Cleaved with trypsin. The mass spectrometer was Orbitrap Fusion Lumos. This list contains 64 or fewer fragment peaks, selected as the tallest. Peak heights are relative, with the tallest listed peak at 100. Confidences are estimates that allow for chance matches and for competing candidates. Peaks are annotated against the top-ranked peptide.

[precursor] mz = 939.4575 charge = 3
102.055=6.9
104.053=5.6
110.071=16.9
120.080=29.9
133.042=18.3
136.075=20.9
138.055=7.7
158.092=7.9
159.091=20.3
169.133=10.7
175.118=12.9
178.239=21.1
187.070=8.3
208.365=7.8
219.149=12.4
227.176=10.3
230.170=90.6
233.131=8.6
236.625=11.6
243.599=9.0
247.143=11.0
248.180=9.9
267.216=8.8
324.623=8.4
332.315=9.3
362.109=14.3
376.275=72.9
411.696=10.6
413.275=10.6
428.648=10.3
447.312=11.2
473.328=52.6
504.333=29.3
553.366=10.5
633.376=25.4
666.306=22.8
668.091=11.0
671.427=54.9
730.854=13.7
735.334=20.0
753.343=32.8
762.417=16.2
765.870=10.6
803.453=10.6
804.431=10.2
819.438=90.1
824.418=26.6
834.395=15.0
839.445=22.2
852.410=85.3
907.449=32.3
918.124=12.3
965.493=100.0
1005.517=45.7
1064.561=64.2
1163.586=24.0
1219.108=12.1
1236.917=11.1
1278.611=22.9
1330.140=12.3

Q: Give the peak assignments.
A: 376.275 y1 +K(tmt), 504.333 y2 +Q, 633.376 y3 +E, 762.417 y4 +E, 819.438 y5 +G, 1005.517 y6 +W, 1163.586 y8 +GT, 1278.611 y9 +D, 666.306 b3 +(tmt)-FC(cam)E, 753.343 b4 +S, 852.410 b5 +V, 965.493 b6 +I, 1064.561 b7 +V, 735.334 b4-H2O, 834.395 b5-H2O, 824.418 a5, 187.070 internal GE, 362.109 internal C(cam)NS, 102.055 E immonium, 120.080 F immonium, 133.042 C(cam) immonium, 159.091 W immonium, 230.170 whole tag

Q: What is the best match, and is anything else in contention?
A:
* (tmt)-FC(cam)ESVIVC(cam)NSLDGTWGEEQK(tmt), probability 0.99